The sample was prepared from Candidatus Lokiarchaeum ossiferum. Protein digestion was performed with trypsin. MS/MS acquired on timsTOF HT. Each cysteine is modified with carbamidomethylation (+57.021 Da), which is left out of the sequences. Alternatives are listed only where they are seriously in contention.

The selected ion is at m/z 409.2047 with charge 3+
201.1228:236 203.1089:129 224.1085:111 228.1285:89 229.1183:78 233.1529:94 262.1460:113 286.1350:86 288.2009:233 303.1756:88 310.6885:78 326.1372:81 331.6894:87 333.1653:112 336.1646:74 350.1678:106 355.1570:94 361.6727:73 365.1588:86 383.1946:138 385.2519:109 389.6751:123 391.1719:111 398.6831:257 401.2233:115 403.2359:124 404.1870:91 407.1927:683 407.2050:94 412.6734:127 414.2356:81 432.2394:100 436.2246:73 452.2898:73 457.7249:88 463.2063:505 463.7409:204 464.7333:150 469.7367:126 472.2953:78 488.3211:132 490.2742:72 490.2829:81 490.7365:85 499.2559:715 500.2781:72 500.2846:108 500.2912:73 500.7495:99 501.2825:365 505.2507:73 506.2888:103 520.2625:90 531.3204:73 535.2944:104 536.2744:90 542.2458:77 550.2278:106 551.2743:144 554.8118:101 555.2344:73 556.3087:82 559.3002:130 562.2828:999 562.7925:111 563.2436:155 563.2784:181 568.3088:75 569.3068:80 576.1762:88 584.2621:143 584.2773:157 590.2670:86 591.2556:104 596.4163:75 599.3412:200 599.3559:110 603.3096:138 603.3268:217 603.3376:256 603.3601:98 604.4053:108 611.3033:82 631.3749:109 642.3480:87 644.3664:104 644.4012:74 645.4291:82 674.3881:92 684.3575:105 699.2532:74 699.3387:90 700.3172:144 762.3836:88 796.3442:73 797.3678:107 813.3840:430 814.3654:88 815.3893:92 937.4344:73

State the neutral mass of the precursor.
Computed: 1224.592 Da. Method: (m/z − 1.00728) × 3.

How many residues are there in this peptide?
10 residues long.

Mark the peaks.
{"y(2)+ +QR": 303.18, "y(3)+ +C": 463.21, "y(4)+ +V": 562.28, "y(5)+ +H": 699.34, "y(5)++": 350.17, "y(6)+ +N": 813.38, "y(6)++": 407.19, "y(7)++ +I": 463.74, "y(8)++ +A": 499.26, "b(2)+ +DL": 229.12, "y(6)-NH3+": 796.34, "y(6)-NH3++": 398.68, "y(8)-NH3++": 490.74, "a(2)+": 201.12}

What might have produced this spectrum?
DLAINHVCQR (firm, 99%)

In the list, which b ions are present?
b2.

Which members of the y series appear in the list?
y2, y3, y4, y5, y6, y7 and y8.

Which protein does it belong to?
RNA polymerase-associated protein RapA (NEF87_000478, A0ABY6HLL0), residues 296 to 305.

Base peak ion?
m/z 562.2828 is assigned as y(4)+, that is, the last 4 residues (VCQR), charge 1+.